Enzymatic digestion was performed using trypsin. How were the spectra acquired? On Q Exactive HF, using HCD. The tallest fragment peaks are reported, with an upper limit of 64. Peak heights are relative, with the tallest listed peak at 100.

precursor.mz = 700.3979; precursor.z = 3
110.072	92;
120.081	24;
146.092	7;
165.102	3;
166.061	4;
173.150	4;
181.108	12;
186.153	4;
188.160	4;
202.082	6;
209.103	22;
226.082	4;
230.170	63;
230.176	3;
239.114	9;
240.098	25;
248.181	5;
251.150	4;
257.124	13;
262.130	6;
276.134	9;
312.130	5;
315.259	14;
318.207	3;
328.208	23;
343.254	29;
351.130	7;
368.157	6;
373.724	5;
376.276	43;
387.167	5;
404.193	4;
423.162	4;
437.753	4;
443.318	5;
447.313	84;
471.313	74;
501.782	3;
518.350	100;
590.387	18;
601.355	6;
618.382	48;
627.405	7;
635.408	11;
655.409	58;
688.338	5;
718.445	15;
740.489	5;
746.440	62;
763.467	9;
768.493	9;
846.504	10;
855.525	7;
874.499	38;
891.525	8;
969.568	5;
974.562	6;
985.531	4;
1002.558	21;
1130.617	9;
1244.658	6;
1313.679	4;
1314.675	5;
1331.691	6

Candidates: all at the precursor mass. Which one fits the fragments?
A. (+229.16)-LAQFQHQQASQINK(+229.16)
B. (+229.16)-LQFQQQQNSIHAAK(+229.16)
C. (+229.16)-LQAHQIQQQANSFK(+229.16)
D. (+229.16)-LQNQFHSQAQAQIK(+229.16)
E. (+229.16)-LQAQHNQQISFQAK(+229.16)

The answer is B, (+229.16)-LQFQQQQNSIHAAK(+229.16). Matching b and y ions: 2 for A, 17 for B, 3 for C, 3 for D and 4 for E.

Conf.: confident
Matched peaks: 110.07 H immonium, 120.08 F immonium, 181.11 int(HA-CO), 202.08 int(NS), 209.10 int(HA), 230.17 whole tag, 251.15 int(IH), 257.12 int(QQ), 276.13 int(QF), 315.26 a1, 328.21 y4^2+, 343.25 b1, 376.28 y1, 404.19 int(QFQ), 443.32 a2, 447.31 y2, 471.31 b2, 518.35 y3, 590.39 a3, 601.36 b3-NH3, 618.38 b3, 655.41 y4, 718.45 a4, 746.44 b4, 768.49 y5, 846.50 a5, 855.53 y6, 874.50 b5, 969.57 y7, 974.56 a6, 985.53 b6-NH3, 1002.56 b6, 1130.62 b7, 1244.66 b8, 1313.68 b9-H2O, 1314.68 b9-NH3, 1331.69 b9